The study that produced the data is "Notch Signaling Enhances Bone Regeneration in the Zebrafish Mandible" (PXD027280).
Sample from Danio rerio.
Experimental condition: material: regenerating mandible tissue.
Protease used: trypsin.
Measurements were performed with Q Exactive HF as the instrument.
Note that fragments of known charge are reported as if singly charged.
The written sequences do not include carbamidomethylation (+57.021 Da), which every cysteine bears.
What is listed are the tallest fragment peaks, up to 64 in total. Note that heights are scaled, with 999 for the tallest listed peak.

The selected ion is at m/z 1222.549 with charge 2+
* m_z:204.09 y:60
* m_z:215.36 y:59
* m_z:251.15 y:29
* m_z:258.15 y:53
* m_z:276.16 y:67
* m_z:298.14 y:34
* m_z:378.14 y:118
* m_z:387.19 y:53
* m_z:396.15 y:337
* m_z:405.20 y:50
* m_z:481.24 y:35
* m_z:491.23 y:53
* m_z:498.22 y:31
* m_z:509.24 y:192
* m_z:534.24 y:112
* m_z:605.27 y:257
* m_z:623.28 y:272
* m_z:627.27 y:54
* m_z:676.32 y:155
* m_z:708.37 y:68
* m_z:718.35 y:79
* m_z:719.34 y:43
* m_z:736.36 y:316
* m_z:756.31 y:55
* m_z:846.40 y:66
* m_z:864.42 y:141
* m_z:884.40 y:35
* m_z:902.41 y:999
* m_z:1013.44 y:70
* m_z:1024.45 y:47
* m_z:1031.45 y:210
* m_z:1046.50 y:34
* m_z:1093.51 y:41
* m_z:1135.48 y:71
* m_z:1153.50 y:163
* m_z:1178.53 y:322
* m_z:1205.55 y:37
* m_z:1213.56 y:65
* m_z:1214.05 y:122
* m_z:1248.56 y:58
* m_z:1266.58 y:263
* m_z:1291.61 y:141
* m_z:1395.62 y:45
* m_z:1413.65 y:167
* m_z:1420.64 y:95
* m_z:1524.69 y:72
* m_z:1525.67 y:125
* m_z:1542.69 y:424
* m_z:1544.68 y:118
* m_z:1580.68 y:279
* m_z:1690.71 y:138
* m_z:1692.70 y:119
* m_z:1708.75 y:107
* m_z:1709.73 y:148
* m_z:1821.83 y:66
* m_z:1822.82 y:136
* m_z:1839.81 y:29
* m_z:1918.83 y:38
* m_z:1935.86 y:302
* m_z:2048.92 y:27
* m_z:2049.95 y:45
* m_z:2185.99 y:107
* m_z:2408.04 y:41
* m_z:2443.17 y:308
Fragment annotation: {"276.16": "y2", "405.20": "y3", "534.24": "y4", "605.27": "y5", "676.32": "y6", "902.41": "y8", "1031.45": "y9", "1178.53": "y10", "1291.61": "y11", "1420.64": "y12", "1580.68": "y13", "1708.75": "y14", "1821.83": "y15", "1935.86": "y16", "2185.99": "y18", "1093.51": "y18++", "396.15": "b3", "509.24": "b4", "623.28": "b5", "736.36": "b6", "864.42": "b7", "1024.45": "b8", "1153.50": "b9", "1266.58": "b10", "1413.65": "b11", "1542.69": "b12", "1839.81": "b15", "258.15": "y2-H2O", "387.19": "y3-H2O", "884.40": "y8-H2O", "1013.44": "y9-H2O", "1690.71": "y14-H2O", "1918.83": "y16-NH3", "378.14": "b3-H2O", "491.23": "b4-H2O", "718.35": "b6-H2O", "719.34": "b6-NH3", "1135.48": "b9-H2O", "1248.56": "b10-H2O", "1395.62": "b11-H2O", "1524.69": "b12-H2O", "1525.67": "b12-NH3", "481.24": "a4", "708.37": "a6", "1214.05": "parent-NH3++", "251.15": "int(HL)", "298.14": "int(PEA)", "498.22": "int(PEAAE)"}
Proposed peptide: EEHLNIQCEIFEPEAAEEEK
Est. probability: 0.99
Elemental formula: C104H158N26O40S
Monoisotopic mass: 2443.0849 Da
Backbone bonds with an ion: 16 of 19
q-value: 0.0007
Protein: Fetuin B (fetub, E7FE90)
Protein positions: 246-265
Taxon: Danio rerio
Order not shown by the fragments: P13-E14, E19-K20